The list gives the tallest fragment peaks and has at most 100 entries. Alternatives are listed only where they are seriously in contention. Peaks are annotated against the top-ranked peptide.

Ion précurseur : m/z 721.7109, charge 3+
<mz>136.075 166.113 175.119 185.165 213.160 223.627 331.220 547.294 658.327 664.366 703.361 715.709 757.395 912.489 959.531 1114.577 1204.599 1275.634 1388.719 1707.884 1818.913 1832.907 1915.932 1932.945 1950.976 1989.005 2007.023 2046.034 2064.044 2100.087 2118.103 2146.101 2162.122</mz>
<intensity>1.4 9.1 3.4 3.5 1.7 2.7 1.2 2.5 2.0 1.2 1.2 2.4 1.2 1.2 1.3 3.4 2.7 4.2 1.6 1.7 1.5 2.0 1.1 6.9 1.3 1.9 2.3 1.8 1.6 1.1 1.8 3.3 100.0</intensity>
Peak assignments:
y1 +R	175.119
y2 +R	331.220
y2 2+	166.113
y3 2+ +N[+0.9840]	223.627
y4 +T	547.294
y8	959.531
y14	1707.884
y16 +NE	1950.976
y17 +L	2064.044
b2 +VL	213.160
b8	912.489
b10 +YE	1204.599
b11 +A	1275.634
b12 +L	1388.719
b16	1832.907
b17 +R	1989.005
y5-H2O	658.327
y6-H2O	757.395
y15-H2O	1818.913
y16-H2O	1932.945
y17-H2O	2046.034
a2	185.165
precursor-H2O 3+	715.709
imm. Y	136.075
Best candidate: VLNETRAQYEALVETN[+0.9840]RR (99%)
Modifications: deamidation on N16 | Molecular formula: C91H151N29O32 | Error: +1.3 ppm | Bonds covered: 11 of 17

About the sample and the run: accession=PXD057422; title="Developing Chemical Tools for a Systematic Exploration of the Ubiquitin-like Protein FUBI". Sample organism: Homo sapiens. Conditions of this sample: strain: HEK293T; material: cell lysate pulldown; extract: neutravidin affinity pulldown. Proteolysis: trypsin. Mass spectrometer: Orbitrap Exploris 480. Fragment m/z values are singly charged equivalents where a charge could be assigned, and as recorded otherwise.